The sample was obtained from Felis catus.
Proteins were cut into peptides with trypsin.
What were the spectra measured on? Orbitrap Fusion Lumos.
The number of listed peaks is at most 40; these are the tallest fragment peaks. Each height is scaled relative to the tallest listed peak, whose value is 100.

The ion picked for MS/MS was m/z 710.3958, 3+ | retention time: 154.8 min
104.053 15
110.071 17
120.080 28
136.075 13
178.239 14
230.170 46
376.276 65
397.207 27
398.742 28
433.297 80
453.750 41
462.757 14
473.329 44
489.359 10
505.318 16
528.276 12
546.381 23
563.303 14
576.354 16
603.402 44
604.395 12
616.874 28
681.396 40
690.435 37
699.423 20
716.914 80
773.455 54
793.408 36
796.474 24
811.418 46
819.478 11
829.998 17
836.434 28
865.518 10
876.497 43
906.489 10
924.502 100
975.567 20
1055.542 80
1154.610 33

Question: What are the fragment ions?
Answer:
376.276  y1
433.297  y2
546.381  y3
603.402  y4
690.435  y5
819.478  y6
876.497  y7
975.567  y8
563.303  b3
811.418  b5
924.502  b6
1055.542  b7
1154.610  b8
793.408  b5-18
906.489  b6-18
104.053  imm M
120.080  imm F
230.170  intact tag

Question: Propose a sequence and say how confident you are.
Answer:
#1 [TMT6plex]-GFEFTLMVVGESGLGK[TMT6plex] (confidence 0.99)

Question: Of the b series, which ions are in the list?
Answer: b3, b5, b6, b7 and b8.

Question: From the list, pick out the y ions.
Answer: y1, y2, y3, y4, y5, y6, y7 and y8.

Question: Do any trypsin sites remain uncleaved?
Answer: No, none.